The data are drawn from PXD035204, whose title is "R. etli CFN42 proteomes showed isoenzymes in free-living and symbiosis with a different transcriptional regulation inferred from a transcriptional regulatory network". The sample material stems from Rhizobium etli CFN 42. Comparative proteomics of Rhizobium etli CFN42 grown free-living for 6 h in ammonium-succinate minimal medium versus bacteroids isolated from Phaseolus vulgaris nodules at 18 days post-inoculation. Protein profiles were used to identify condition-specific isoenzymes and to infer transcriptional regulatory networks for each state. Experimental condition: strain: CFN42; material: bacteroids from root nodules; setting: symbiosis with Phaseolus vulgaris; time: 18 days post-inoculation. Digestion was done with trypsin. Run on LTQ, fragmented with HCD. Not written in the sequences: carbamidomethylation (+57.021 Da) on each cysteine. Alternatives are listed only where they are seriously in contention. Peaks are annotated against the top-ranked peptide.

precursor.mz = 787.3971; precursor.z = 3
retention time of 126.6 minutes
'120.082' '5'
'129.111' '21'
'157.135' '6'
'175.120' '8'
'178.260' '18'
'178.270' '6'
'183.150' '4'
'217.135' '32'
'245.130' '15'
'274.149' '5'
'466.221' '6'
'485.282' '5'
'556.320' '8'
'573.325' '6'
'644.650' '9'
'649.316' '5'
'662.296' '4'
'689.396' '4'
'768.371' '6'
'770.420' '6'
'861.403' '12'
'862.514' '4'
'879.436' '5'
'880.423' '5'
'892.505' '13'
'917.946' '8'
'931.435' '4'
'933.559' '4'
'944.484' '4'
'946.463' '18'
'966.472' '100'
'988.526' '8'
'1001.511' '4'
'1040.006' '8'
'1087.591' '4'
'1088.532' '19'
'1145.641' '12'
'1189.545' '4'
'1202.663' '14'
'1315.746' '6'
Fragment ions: imm F (120.082); a2+ (157.135); y1+ (175.120); internal PF-CO (217.135); internal PF (245.130); y8++ (466.221); y5+ (662.296); y13++ (768.371); y15++ (861.403); y16++ (917.946); y8+ (931.435); y17++ (966.472); y18++ (1040.006); y19++ (1088.532)
Suggested sequence: LAPFPIADRYEVGPTACTPER - 90%
PTMs: only the fixed ones; Molecular formula: C105H162N28O32S; Calculated monoisotopic mass: 2359.1631 Da; Precursor error: +2.7 ppm; Cleavages seen: 9 of 20; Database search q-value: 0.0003; From protein: Hypothetical conserved protein (RHE_PE00339, Q2K0X9); Species: Rhizobium etli; Measured neutral mass: 2359.169 Da